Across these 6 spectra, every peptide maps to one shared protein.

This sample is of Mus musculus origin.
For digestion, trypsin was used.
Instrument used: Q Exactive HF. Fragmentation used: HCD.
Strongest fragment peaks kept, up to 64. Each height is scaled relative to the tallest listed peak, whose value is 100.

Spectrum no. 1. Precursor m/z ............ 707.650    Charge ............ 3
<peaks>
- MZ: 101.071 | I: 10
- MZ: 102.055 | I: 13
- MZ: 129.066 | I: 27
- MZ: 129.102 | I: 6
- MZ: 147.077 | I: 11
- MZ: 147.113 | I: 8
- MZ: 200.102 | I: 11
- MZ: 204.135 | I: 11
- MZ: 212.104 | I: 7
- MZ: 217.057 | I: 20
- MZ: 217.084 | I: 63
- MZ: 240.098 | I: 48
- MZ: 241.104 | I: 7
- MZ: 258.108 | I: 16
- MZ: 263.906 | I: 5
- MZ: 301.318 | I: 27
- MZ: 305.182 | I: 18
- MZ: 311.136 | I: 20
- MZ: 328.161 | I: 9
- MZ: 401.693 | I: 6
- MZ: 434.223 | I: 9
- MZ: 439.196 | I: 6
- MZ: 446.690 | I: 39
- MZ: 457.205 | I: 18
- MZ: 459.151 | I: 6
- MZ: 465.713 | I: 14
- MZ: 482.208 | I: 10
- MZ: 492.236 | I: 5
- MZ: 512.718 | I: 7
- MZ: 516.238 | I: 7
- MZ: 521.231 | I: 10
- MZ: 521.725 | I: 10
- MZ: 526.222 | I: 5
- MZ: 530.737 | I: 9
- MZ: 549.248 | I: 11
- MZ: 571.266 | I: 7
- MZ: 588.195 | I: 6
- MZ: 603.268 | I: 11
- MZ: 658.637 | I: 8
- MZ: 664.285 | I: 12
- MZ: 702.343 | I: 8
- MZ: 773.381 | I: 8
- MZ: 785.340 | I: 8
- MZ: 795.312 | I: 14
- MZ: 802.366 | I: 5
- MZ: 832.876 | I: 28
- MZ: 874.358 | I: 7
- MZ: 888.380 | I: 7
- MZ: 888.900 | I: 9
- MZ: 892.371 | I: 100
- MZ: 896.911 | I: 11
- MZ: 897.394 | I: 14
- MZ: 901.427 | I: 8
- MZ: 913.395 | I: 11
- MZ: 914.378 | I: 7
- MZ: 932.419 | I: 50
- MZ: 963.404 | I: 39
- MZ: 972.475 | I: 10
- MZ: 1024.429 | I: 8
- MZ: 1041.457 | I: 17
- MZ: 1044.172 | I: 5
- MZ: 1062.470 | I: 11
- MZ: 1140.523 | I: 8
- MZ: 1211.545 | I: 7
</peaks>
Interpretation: EQAQSCRQQVAPMDDETGK
Est. probability: 99%
Peak identities:
101.071,imm Q
102.055,a1
129.102,y1-H2O
147.113,y1
200.102,int(QA)
204.135,y2
240.098,b2-H2O
258.108,b2
305.182,y3
311.136,b3-H2O
328.161,int(QAQ)
434.223,y4
439.196,b4-H2O
446.690,y8^2+
457.205,b4
459.151,int(PMDD)
482.208,y9^2+
516.238,int(CRQQ)
521.231,b9-H2O^2+
521.725,b9-NH3^2+
526.222,b5-H2O
549.248,y5
571.266,b10-NH3^2+
588.195,int(PMDDE)
664.285,y6
785.340,b7-H2O
795.312,y7
832.876,y15^2+
874.358,y8-H2O
888.380,y16-NH3^2+
892.371,y8
896.911,y16^2+
913.395,b8-H2O
914.378,b8-NH3
932.419,y17^2+
963.404,y9
1041.457,b9-H2O
1062.470,y10
1140.523,b10-H2O
1211.545,b11-H2O

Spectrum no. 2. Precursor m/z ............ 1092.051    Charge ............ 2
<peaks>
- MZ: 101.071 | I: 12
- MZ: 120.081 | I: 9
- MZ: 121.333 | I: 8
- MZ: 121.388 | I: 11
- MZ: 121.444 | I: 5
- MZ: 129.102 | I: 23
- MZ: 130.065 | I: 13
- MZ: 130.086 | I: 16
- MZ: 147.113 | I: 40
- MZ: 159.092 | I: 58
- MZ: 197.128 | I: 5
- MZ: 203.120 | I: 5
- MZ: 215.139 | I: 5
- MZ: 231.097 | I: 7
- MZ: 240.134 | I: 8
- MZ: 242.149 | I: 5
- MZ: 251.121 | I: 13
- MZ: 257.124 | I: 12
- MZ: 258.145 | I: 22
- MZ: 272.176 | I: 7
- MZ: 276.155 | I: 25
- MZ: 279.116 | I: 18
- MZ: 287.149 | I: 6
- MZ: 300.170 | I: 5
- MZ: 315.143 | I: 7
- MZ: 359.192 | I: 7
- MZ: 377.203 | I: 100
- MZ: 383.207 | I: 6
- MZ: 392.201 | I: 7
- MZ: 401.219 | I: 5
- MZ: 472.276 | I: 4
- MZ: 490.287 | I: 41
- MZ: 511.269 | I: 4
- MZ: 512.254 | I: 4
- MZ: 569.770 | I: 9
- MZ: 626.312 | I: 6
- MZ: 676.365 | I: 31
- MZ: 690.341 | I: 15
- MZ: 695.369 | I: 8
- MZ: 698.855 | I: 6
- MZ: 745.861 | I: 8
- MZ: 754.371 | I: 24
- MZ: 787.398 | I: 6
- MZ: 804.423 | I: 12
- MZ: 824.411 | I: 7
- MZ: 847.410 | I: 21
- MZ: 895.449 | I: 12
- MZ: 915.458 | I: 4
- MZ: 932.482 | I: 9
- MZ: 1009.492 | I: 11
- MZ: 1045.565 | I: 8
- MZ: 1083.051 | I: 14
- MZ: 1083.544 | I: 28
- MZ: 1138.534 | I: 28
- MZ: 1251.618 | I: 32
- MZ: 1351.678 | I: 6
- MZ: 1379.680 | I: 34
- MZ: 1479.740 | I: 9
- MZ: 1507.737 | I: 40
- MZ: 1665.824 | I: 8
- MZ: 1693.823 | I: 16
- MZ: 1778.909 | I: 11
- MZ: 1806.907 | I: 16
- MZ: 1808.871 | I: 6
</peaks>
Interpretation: FMLFREANELQQWITEK
Est. probability: 99%
Peak identities:
101.071,imm Q
120.081,imm F
129.102,y1-H2O
130.086,y1-NH3
147.113,y1
159.092,imm W
197.128,int(IT-H2O)
215.139,int(IT)
231.097,int(TE)
242.149,int(LQ)
251.121,a2
257.124,int(QQ)
258.145,y2-H2O
272.176,int(WI-CO)
276.155,y2
279.116,b2
287.149,int(QW-CO)
300.170,int(WI)
315.143,int(QW)
359.192,y3-H2O
377.203,y3
383.207,int(WIT-H2O)
392.201,b3
401.219,int(WIT)
472.276,y4-H2O
490.287,y4
569.770,b9^2+
626.312,b10^2+
676.365,y5
690.341,b11^2+
695.369,b5
745.861,b12-NH3^2+
754.371,b12^2+
787.398,y6-NH3
804.423,y6
824.411,b6
847.410,b13^2+
895.449,b7
915.458,y7-NH3
932.482,y7
1009.492,b8
1045.565,y8
1083.051,prec-H2O^2+
1083.544,prec-NH3^2+
1138.534,b9
1251.618,b10
1351.678,a11
1379.680,b11
1479.740,a12
1507.737,b12
1665.824,a13
1693.823,b13
1778.909,a14
1806.907,b14

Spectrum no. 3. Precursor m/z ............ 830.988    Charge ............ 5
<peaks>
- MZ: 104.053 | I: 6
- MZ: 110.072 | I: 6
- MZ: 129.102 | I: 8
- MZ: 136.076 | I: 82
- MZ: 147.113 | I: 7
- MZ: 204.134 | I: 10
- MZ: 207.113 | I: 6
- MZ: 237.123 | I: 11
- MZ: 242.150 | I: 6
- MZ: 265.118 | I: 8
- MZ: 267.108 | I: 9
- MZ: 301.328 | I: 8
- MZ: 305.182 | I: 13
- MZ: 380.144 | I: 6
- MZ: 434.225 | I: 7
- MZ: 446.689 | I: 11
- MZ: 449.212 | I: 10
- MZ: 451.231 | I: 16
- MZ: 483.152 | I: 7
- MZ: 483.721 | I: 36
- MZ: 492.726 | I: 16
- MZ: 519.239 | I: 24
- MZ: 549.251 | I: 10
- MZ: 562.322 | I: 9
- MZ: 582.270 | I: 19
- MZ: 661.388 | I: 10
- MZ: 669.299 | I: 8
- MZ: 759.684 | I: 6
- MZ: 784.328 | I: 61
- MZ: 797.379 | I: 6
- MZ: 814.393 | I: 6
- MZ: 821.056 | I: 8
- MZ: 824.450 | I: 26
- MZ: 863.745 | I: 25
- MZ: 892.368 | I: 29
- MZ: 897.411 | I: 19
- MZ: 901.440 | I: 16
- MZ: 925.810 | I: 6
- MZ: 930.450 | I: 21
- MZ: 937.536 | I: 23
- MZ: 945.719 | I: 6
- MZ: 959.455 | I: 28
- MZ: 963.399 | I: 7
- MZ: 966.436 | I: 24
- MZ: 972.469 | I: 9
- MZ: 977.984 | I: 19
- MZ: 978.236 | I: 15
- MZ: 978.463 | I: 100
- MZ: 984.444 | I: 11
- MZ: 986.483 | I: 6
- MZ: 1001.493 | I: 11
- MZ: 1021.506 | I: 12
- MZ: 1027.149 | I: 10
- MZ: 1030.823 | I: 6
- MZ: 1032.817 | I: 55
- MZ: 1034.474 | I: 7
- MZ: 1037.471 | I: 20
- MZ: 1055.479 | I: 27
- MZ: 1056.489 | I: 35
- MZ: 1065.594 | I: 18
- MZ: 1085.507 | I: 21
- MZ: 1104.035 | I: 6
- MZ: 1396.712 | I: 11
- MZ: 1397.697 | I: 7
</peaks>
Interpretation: HEALMSDLSAYGSSIQALREQAQSCRQQVAPMDDETGK
Est. probability: 99%
Peak identities:
104.053,imm M
110.072,imm H
129.102,y1-H2O
136.076,imm Y
147.113,y1
204.134,y2
242.150,int(IQ)
267.108,b2
305.182,y3
434.225,y4
446.689,y8^2+
449.212,b8^2+
451.231,b4
483.721,b9-H2O^2+
492.726,b9^2+
519.239,b10-H2O^2+
549.251,y5
582.270,b5
669.299,b6
759.684,y20^3+
784.328,b7
797.379,y21^3+
821.056,y22^3+
863.745,y23^3+
892.368,y8
897.411,b8
901.440,y24^3+
930.450,y25^3+
959.455,y26^3+
963.399,y9
966.436,b9-H2O
978.463,y27^3+
984.444,b9
1032.817,y28^3+
1037.471,b10-H2O
1055.479,b10
1056.489,y29^3+
1085.507,y30^3+
Probable co-eluting peptide: YTDCLQLYVNSTLK (2+, m/z 830.92): b2 265.118, b3 380.144, b4 483.152, y5 562.322, y6 661.388, y7 824.450, y8 937.536, y9 1065.594, y12 1396.712

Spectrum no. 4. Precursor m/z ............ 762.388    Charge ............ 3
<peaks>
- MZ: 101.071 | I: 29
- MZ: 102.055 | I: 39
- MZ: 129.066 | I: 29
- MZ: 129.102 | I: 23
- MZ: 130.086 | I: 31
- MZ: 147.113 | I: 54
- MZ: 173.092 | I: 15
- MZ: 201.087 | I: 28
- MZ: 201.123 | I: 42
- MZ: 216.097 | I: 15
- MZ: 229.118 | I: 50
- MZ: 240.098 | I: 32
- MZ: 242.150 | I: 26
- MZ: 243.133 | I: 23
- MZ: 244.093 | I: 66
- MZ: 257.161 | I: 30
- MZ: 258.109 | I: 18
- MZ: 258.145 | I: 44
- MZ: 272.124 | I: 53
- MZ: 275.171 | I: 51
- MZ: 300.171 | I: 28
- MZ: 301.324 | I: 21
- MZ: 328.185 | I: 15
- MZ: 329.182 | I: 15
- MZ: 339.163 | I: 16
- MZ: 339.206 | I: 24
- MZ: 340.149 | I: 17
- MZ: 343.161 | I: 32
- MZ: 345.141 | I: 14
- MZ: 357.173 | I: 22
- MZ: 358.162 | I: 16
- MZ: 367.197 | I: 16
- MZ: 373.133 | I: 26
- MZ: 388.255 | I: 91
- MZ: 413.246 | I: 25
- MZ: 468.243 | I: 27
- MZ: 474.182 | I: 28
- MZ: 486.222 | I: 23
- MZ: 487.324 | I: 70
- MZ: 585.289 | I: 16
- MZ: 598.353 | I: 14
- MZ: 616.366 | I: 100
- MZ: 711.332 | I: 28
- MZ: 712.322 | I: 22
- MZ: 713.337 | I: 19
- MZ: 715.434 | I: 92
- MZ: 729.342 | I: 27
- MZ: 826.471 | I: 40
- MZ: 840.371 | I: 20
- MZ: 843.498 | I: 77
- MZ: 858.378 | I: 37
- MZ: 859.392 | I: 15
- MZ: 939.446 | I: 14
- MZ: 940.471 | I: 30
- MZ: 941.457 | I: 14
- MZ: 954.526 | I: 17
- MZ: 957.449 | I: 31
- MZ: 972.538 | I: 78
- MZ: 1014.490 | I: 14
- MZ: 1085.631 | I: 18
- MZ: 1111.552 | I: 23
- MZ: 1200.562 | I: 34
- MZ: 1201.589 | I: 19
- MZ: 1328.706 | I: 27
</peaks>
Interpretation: EAALTNEEVGADLEQVEVLQK
Est. probability: 99%
Peak identities:
101.071,imm Q
102.055,a1
129.066,int(GA)
129.102,y1-H2O
130.086,y1-NH3
147.113,y1
173.092,a2
201.087,b2
201.123,int(EV-CO)
216.097,int(TN)
229.118,int(EV)
240.098,int(EQ-H2O)
242.150,int(LQ)
243.133,int(LE)
244.093,int(NE)
257.161,y2-H2O
258.109,int(EQ)
258.145,y2-NH3
272.124,b3
275.171,y2
300.171,y5-NH3^2+
328.185,int(VEV)
329.182,int(LTN)
340.149,int(EEV-H2O)
343.161,int(VGAD)
345.141,int(TNE)
358.162,int(EEV)
367.197,b4-H2O
373.133,int(NEE)
388.255,y3
413.246,y7-H2O^2+
468.243,b5-H2O
474.182,int(TNEE)
486.222,int(DLEQ)
487.324,y4
598.353,y5-H2O
616.366,y5
711.332,b7-H2O
712.322,b7-NH3
715.434,y6
729.342,b7
826.471,y7-NH3
840.371,b8-H2O
843.498,y7
858.378,b8
939.446,b9-H2O
954.526,y8-H2O
957.449,b9
972.538,y8
1085.631,y9
1328.706,y12

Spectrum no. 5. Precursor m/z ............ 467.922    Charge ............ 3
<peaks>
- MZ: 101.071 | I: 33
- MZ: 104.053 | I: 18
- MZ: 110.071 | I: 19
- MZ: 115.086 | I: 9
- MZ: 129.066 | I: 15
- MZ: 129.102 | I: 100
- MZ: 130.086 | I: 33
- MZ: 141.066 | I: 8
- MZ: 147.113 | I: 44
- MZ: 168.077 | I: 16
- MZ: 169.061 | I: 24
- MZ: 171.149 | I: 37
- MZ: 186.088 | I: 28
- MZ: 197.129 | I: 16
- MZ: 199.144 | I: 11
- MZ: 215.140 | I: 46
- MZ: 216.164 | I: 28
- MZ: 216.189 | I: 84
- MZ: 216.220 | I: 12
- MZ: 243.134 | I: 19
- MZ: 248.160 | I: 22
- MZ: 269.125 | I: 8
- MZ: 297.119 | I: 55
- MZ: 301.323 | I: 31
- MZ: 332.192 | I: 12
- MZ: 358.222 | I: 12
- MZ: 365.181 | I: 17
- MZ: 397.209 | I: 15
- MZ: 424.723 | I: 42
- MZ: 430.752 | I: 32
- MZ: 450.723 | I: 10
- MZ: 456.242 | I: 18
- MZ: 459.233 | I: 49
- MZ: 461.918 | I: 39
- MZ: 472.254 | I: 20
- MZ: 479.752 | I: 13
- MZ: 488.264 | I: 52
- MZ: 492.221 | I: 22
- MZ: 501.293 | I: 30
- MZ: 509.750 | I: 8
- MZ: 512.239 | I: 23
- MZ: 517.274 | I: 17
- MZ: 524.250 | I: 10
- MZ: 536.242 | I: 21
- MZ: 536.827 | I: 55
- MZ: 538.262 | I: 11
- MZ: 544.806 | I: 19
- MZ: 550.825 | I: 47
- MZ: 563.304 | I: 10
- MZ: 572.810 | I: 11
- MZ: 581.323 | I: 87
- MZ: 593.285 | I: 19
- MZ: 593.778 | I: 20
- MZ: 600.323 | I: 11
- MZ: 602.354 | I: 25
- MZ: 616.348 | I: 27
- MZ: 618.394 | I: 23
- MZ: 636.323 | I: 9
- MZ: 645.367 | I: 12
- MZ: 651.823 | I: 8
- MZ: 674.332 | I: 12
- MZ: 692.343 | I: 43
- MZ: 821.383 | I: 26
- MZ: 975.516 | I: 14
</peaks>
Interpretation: QGQIDNQTRITK
Est. probability: 90%
Peak identities:
101.071,a1
129.102,y1-H2O
130.086,y1-NH3
147.113,y1
168.077,b2-H2O
169.061,b2-NH3
186.088,b2
248.160,y2
297.119,b3-NH3
430.752,y7^2+
461.918,prec-H2O^3+
479.752,y8-NH3^2+
488.264,y8^2+
524.250,b5-H2O
544.806,y9^2+
600.323,y10-NH3^2+
618.394,y5
975.516,y8

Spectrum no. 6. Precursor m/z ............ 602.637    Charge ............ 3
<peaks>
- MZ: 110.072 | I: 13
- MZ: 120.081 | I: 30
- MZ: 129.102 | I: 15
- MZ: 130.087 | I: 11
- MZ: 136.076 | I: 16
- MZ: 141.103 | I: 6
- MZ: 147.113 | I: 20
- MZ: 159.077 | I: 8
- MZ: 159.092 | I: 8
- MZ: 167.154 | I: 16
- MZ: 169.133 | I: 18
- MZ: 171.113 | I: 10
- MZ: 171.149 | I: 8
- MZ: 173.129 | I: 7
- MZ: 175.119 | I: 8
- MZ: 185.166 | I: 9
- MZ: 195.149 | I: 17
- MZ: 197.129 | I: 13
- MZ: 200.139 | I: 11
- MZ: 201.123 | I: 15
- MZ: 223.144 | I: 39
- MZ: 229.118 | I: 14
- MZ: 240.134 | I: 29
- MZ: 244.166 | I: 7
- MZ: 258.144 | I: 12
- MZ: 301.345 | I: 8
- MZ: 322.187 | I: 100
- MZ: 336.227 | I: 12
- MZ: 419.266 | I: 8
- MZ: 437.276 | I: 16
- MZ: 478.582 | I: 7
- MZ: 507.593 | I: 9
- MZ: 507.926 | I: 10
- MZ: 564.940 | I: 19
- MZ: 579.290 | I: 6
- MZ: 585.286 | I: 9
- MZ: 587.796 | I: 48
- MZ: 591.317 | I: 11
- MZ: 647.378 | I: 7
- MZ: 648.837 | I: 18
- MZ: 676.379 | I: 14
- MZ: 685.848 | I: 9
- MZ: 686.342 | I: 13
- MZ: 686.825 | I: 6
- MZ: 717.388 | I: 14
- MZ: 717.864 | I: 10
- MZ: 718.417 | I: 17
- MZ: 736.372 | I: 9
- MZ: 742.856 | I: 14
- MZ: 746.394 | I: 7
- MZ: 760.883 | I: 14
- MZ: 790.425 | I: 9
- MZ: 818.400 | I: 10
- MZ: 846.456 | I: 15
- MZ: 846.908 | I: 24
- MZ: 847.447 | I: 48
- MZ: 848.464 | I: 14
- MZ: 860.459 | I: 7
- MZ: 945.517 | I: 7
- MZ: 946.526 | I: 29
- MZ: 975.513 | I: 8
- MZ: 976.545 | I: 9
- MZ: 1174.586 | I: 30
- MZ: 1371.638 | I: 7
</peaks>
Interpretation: LGDSHDLQRFLSDFR
Est. probability: 99%
Peak identities:
110.072,imm H
120.081,imm F
171.113,b2
175.119,y1
258.144,a3
322.187,y2
507.593,y12^3+
507.926,y12^3+ isotope
564.940,y14^3+
585.286,b10^2+
591.317,y9^2+
648.837,y10^2+
742.856,b13^2+
760.883,y12^2+
818.400,y13^2+
846.908,y14^2+

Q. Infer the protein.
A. Spectrin alpha chain, non-erythrocytic 1 (Sptan1, P16546).